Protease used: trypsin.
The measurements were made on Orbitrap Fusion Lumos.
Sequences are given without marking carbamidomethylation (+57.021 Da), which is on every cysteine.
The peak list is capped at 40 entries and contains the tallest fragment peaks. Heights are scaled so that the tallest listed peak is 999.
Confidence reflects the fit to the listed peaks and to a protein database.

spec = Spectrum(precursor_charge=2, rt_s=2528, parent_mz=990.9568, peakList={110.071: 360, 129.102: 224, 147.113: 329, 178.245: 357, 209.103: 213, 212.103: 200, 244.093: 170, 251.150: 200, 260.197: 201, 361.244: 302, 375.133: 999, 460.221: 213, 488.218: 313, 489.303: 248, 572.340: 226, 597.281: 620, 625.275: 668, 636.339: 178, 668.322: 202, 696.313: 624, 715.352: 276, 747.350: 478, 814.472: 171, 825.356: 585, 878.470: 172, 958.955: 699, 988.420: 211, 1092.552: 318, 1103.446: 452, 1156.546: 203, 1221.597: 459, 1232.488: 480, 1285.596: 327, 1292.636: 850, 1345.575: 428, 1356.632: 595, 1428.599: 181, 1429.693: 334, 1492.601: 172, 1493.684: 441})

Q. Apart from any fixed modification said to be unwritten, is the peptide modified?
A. Yes, as follows: oxidation on M12.

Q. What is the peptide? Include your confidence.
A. MDQLHAEYDELM[Oxidation]QTIK - near certain

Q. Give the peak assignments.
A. {"375.133": "b3", "1292.636": "y11-CH4SO", "958.955": "precursor-CH4SO++", "625.275": "b5", "696.313": "b6", "597.281": "a5", "1356.632": "y11", "825.356": "b7", "1232.488": "b10", "747.350": "y12++", "1221.597": "y10-CH4SO", "1103.446": "b9", "1493.684": "y12", "1345.575": "b11", "110.071": "imm H", "1429.693": "y12-CH4SO", "147.113": "y1", "1285.596": "y10", "1092.552": "y9-CH4SO", "488.218": "b4", "361.244": "y3", "715.352": "y12-CH4SO++", "489.303": "y4", "572.340": "y5-CH4SO", "129.102": "y1-H2O", "460.221": "a4", "209.103": "int HA", "988.420": "b8", "1156.546": "y9", "668.322": "a6", "260.197": "y2", "251.150": "int LH", "636.339": "y5", "878.470": "y7", "1492.601": "b12", "814.472": "y7-CH4SO", "244.093": "int DQ"}

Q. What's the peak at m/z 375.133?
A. m/z 375.133 is identified as b3, representing the first 3 residues (MDQ), charge 1+.

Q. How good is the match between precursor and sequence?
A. The calculated m/z is 990.9557, so the error is +1.1 ppm.

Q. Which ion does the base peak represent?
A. What appears at m/z 375.133 is b3, namely the first 3 residues (MDQ), charge 1+.

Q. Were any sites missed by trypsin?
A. No missed sites.